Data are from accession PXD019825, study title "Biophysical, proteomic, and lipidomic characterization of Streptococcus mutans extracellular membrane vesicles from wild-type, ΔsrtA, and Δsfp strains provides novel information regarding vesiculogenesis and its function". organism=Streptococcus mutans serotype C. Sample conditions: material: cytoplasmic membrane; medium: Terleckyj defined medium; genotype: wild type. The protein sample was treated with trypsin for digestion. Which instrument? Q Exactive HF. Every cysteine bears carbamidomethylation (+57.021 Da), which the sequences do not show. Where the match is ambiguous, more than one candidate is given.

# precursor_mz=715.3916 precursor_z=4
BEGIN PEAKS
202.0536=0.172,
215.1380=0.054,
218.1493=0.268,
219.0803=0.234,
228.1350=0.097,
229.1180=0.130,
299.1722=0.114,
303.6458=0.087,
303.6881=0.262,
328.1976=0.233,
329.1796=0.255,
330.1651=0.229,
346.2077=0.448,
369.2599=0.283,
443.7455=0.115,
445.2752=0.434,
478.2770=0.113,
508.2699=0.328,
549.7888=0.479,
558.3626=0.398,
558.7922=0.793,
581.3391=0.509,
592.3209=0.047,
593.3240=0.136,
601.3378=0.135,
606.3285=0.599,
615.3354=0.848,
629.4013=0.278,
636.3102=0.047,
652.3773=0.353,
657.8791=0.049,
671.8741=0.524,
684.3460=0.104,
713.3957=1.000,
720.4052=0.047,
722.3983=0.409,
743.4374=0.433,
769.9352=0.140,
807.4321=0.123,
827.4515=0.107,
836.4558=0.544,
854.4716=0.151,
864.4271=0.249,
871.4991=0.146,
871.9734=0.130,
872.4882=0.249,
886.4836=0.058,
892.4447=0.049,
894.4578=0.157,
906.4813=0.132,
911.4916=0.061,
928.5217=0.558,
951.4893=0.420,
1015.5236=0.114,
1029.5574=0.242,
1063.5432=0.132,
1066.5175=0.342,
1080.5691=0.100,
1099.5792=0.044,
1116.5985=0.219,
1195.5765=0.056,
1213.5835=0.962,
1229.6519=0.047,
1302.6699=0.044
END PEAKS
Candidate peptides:
* RVIPDAPHETLLTLDASTGQNALVQAK (99%)
Modified residues: none
Theoretical neutral mass: 2857.5298 Da
Matched intensity: 73%
Observed mass: 2857.537 Da
Fragment assignments:
- 215.1380: internal TL
- 218.1493: y2
- 228.1350: internal VQ
- 229.1180: internal LD
- 299.1722: internal NAL
- 328.1976: y3-H2O
- 329.1796: y3-NH3
- 330.1651: internal TLD
- 346.2077: y3
- 369.2599: b3
- 443.7455: b8 2+
- 445.2752: y4
- 508.2699: b9 2+
- 549.7888: b10-H2O 2+
- 558.3626: y5
- 558.7922: b10 2+
- 581.3391: b5
- 606.3285: b11-H2O 2+
- 615.3354: b11 2+
- 629.4013: y6
- 652.3773: b6
- 671.8741: b12 2+
- 713.3957: b13-H2O 2+
- 722.3983: b13 2+
- 743.4374: y7
- 769.9352: b14-H2O 2+
- 827.4515: b15-H2O 2+
- 836.4558: b15 2+
- 854.4716: y8-NH3
- 871.4991: y8
- 871.9734: b16 2+
- 886.4836: b8
- 906.4813: b17-H2O 2+
- 911.4916: y9-NH3
- 928.5217: y9
- 1015.5236: b9
- 1029.5574: y10
- 1099.5792: y11-NH3
- 1229.6519: b11
- 1302.6699: y13
Probable co-eluting peptide: AM[Oxidation]FDGSSIEGFVR, 2+, precursor 716.33. Ions: b2 219.0803, y4 478.2770, y6 720.4052, y7 807.4321, y9 951.4893, y10 1066.5175, y11 1213.5835